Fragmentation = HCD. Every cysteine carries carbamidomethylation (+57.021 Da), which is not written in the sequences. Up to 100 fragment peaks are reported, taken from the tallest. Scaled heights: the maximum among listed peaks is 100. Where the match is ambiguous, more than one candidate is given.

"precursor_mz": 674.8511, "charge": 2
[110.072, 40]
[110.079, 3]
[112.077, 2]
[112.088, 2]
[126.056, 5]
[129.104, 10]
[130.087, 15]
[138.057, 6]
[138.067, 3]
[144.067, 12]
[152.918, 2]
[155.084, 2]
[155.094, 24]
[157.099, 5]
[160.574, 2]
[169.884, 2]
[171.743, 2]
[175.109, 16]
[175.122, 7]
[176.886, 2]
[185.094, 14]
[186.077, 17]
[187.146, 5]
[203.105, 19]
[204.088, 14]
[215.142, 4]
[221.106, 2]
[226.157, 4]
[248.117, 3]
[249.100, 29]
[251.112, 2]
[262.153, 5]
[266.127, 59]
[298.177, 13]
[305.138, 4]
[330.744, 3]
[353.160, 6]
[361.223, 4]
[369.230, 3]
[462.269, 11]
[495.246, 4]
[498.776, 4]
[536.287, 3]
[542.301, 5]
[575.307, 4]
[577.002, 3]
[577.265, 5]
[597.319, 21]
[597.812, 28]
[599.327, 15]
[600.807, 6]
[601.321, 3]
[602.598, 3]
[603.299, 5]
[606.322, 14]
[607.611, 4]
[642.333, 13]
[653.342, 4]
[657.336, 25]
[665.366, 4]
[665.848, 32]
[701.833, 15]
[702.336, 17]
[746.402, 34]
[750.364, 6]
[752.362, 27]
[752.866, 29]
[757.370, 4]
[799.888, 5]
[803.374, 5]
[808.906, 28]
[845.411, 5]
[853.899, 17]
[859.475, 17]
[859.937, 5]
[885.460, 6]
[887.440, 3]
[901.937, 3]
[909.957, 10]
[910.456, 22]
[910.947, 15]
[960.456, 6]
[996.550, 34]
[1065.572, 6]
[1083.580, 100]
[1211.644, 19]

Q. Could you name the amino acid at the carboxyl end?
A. Arginine (R).

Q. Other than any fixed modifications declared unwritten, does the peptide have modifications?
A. The answer is no.

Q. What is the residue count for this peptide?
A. Residues: 11.

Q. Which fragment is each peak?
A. 110.07 imm H, 112.09 imm R-NH3, 175.12 y(1), 248.12 b(2)-H2O, 249.10 b(2)-NH3, 262.15 y(2), 266.13 b(2), 353.16 b(3), 361.22 y(3), 462.27 y(4), 498.78 y(8) 2+, 542.30 y(9) 2+, 575.31 a(5), 597.32 y(10)-H2O 2+, 597.81 y(10)-NH3 2+, 599.33 y(5), 603.30 b(5), 606.32 y(10) 2+, 665.85 p-H2O 2+, 746.40 y(6), 750.36 b(6), 859.48 y(7), 887.44 b(7), 996.55 y(8), 1065.57 y(9)-H2O, 1083.58 y(9), 1211.64 y(10)

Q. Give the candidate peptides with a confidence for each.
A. HQSHLFHTVSR
Assignment confidence: 99%

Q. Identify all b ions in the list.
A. b2, b3, b5, b6 and b7.